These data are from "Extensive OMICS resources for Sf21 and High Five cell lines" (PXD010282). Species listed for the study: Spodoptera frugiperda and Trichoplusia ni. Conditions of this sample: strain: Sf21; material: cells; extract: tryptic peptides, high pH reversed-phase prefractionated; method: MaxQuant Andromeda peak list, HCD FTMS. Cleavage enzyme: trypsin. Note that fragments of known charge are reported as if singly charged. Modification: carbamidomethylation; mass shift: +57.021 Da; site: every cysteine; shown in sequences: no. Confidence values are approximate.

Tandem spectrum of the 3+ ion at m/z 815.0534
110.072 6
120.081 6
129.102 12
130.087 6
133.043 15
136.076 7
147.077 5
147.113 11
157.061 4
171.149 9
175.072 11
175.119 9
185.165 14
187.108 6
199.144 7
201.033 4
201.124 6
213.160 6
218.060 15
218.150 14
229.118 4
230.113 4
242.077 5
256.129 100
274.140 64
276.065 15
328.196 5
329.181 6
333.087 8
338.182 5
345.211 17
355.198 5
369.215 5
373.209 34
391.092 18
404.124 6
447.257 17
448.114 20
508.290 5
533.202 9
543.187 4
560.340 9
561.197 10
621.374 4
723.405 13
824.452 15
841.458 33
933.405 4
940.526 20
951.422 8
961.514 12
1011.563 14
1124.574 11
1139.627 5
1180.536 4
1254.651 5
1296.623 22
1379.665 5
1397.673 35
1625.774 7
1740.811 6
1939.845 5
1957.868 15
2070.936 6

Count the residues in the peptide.
Residue count: 22.

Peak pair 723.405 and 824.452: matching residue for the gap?
The distance between the peaks is 101.047, which fits the residue mass of threonine (T), 101.048.

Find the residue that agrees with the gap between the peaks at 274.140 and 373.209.
Measured gap 99.069 versus residue mass 99.068: a match to valine (V).

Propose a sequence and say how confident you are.
SSVVIGCDDITGDYHTYLTQAK, probability 99%

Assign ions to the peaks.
{"147.113": "y1", "218.150": "y2", "447.257": "y4", "560.340": "y5", "723.405": "y6", "824.452": "y7", "961.514": "y8", "1124.574": "y9", "1296.623": "y11", "1397.673": "y12", "1625.774": "y14", "1740.811": "y15", "1957.868": "y17", "2070.936": "y18", "175.072": "b2", "274.140": "b3", "373.209": "b4", "933.405": "b9", "129.102": "y1-H2O", "130.087": "y1-NH3", "201.124": "y2-NH3", "328.196": "y3-H2O", "329.181": "y3-NH3", "1379.665": "y12-H2O", "1939.845": "y17-H2O", "157.061": "b2-H2O", "256.129": "b3-H2O", "355.198": "b4-H2O", "147.077": "a2", "345.211": "a4", "171.149": "int. VV-CO", "185.165": "int. VI-CO", "187.108": "int. SV", "199.144": "int. VV", "213.160": "int. VI", "218.060": "int. GC", "229.118": "int. DI", "230.113": "int. TQ", "276.065": "int. CD", "333.087": "int. GCD", "391.092": "int. CDD", "448.114": "int. GCDD", "110.072": "imm H", "133.043": "imm C(cam)", "136.076": "imm Y"}

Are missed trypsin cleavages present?
The peptide contains none.